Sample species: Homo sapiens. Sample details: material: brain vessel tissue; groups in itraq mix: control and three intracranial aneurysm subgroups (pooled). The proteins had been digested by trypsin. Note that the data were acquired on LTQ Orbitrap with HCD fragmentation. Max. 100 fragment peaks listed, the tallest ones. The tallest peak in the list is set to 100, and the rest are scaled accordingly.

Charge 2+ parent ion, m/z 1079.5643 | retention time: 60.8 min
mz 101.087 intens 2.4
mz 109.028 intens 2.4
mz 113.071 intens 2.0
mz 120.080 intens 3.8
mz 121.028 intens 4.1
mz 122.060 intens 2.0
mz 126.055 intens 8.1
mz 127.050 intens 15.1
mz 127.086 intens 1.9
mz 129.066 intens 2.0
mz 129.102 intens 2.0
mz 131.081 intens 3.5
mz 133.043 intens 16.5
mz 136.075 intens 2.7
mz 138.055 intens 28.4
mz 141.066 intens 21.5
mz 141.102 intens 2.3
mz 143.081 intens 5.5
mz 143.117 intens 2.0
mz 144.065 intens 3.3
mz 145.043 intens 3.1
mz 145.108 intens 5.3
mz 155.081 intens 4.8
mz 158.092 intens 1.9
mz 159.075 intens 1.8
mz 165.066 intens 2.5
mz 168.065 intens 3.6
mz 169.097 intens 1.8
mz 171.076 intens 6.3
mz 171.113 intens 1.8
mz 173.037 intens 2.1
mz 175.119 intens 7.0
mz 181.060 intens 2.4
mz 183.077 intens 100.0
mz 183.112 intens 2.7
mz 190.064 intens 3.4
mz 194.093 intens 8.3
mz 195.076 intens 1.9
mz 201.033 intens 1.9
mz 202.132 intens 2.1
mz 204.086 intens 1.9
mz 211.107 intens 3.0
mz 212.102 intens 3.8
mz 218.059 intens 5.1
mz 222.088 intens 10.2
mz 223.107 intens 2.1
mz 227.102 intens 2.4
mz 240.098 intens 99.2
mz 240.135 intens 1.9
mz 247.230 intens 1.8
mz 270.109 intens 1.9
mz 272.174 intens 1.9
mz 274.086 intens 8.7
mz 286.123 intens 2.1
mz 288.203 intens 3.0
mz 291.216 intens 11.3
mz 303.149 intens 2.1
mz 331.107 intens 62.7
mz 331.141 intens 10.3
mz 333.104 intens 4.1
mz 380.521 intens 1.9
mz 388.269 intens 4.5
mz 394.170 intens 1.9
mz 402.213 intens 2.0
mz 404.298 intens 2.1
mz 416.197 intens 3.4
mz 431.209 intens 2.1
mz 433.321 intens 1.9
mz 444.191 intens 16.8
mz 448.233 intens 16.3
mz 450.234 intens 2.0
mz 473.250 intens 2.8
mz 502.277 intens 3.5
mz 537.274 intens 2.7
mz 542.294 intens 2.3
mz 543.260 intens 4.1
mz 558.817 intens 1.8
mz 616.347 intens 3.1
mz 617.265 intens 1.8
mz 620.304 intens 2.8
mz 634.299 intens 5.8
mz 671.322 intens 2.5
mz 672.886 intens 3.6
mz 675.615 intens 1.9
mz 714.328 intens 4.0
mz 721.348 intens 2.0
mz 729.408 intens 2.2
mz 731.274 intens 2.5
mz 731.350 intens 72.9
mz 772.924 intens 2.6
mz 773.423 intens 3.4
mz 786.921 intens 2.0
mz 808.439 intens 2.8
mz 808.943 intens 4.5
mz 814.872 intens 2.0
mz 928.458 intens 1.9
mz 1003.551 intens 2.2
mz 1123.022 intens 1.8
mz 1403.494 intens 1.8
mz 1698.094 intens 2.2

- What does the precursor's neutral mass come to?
  From (m/z − 1.00728) × 2 we get 2157.114 Da.

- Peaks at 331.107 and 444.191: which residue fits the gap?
  Measured gap 113.084 versus residue mass 113.084: a match to leucine or isoleucine (L/I).

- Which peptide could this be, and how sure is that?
  * (+42.01)-AC(+57.02)GLVASNLNLK(+144.10)PGEC(+57.02)LR	very high

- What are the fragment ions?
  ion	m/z
y6	731.350
b3	331.107
b4	444.191
Imm-C(cam)	133.043
y3	448.233
internal C(+57.02)GL	331.141
b2	274.086
y1	175.119
y5	634.299
tag ion	145.108
y13^2+ M+1	808.943
b5	543.260
y6-NH3	714.328
y12^2+ M+1	773.423
a4	416.197
y2	288.203
y13^2+	808.439
y12^2+	772.924
y7	1003.551
y11^2+	729.408
y3-NH3	431.209
b9	928.458
y1-NH3	158.092
y5-NH3	617.265

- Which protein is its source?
  Galectin-1 (LGALS1, P09382), residues 2 to 19.

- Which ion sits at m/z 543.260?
  That's b5 at m/z 543.260, in other words the first 5 residues (ACGLV), charge 1+.